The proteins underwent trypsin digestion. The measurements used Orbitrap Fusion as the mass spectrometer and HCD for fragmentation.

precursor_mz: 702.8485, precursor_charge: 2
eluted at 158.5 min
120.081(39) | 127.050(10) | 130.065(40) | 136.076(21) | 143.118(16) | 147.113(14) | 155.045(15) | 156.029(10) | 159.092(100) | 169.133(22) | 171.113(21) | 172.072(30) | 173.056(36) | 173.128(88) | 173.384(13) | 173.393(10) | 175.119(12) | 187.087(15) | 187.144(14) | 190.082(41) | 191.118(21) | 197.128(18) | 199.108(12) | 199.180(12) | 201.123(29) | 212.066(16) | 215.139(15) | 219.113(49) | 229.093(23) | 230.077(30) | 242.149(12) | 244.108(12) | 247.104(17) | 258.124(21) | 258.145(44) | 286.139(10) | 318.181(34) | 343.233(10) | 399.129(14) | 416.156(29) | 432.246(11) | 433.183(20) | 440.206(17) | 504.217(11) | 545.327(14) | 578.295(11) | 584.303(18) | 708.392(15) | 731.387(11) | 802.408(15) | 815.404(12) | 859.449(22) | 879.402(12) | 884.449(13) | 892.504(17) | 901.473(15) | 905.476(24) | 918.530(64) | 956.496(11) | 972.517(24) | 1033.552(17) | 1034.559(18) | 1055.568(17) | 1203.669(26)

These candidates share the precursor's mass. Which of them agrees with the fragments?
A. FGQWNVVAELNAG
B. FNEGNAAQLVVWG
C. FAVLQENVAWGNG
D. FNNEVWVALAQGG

The answer is FAVLQENVAWGNG, option C. Per candidate, the matched b and y ions number 0 for A, 0 for B, 9 for C and 0 for D.

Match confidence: 99%
Peaks accounted for:
120.081 → F immonium
159.092 → W immonium
172.072 → y2-H2O
173.056 → y2-NH3
190.082 → y2
191.118 → a2
219.113 → b2
229.093 → y3-H2O
230.077 → y3-NH3
247.104 → y3
318.181 → b3
416.156 → y4-NH3
433.183 → y4
504.217 → y5
802.408 → b7
884.449 → b8-NH3
901.473 → b8
972.517 → b9